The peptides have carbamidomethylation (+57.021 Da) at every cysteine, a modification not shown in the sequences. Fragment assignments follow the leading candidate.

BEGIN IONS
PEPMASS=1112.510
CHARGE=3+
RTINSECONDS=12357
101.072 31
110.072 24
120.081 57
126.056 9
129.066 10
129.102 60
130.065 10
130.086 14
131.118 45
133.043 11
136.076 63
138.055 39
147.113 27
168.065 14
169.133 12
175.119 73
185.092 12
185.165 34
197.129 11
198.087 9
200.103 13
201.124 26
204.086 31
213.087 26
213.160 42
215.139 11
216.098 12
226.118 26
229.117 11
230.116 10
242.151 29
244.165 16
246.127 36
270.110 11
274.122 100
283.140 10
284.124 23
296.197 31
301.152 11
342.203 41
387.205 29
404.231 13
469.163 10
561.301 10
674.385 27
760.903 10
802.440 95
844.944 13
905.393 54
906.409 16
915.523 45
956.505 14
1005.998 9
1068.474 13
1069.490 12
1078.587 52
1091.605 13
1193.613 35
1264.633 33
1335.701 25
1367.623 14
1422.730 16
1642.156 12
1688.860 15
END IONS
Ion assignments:
101.072,Imm-Q
110.072,Imm-H
120.081,Imm-F
129.066,int(GA)
133.043,Imm-C(cam)
136.076,Imm-Y
175.119,y1
185.092,int(SP)
198.087,int(QS-H2O)
200.103,int(AQ)
201.124,int(LS)
213.087,int(PD)
216.098,int(QS)
229.117,int(VE)
230.116,int(SAA)
242.151,int(LQ)
246.127,a2
274.122,b2
284.124,int(PDA)
387.205,b3
561.301,y5
674.385,y6
802.440,y8
915.523,y9
1078.587,y10
1193.613,y11
1335.701,y13
1422.730,y14
Likeliest peptide: LCLQSPENDHCFPDAQSAADYLGALSAVER via the M+1 peak
Probability: 0.85
Also possible: none found
Formula: C141H216N40O50S2
Organism: Homo sapiens
Order not fixed by the main ion series: L1-C2, Q4-Q16, G23-A24, S26-E29

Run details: Source organism: Homo sapiens. Conditions of this sample: strain: ZR-75-1; material: cultured breast cancer cells; health: breast carcinoma cell line; method: label-free LC-MS/MS, Q Exactive. Proteolytic enzyme: trypsin. Fragmentation was done with HCD.